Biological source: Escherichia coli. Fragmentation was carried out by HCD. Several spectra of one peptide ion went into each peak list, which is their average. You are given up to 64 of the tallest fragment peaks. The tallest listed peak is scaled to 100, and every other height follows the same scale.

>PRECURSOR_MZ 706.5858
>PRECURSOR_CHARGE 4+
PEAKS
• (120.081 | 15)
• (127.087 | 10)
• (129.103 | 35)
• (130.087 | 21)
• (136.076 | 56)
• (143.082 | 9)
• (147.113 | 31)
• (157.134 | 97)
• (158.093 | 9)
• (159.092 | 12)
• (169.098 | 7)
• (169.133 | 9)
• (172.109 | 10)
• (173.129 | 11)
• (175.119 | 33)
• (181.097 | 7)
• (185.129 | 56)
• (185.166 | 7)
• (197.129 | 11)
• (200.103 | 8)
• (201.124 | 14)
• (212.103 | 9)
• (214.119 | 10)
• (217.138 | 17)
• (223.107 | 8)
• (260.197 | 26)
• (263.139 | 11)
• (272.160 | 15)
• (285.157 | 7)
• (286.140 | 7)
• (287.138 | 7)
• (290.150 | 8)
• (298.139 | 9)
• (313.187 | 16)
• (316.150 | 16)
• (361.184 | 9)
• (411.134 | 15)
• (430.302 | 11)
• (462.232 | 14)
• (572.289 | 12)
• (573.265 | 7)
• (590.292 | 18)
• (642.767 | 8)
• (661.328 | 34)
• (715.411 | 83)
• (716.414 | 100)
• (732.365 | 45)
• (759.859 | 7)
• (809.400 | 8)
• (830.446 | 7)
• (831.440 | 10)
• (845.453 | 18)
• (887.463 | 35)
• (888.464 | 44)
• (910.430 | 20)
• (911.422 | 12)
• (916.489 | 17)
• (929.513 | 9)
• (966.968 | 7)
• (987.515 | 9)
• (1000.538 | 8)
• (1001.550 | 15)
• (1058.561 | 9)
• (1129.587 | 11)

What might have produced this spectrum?
LAQMQQLSYQDDDSAAAAALAAQTGER
Conf.: very strong, 99%

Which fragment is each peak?
157.134	a2
136.076	immonium Y
185.129	b2
732.365	y7
661.328	y6
175.119	y1
845.453	y8
590.292	y5
916.489	y9
313.187	b3
201.124	internal LS
462.232	y4
572.289	b5
173.129	internal LS-CO
172.109	internal AQ-CO
214.119	internal AAA
987.515	y10
143.082	internal AA
158.093	y1-NH3
361.184	y3
1058.561	y11
200.103	internal AQ
223.107	y4-NH3 2+
285.157	internal AAAA
287.138	y2-NH3
181.097	y3 2+
573.265	y5-NH3

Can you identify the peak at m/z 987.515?
The peak at m/z 987.515 is the ion y10, which here means the last 10 residues (AALAAQTGER), charge 1+.

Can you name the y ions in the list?
y1, y3, y4, y5, y6, y7, y8, y9, y10 and y11.

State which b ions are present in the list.
b2, b3 and b5.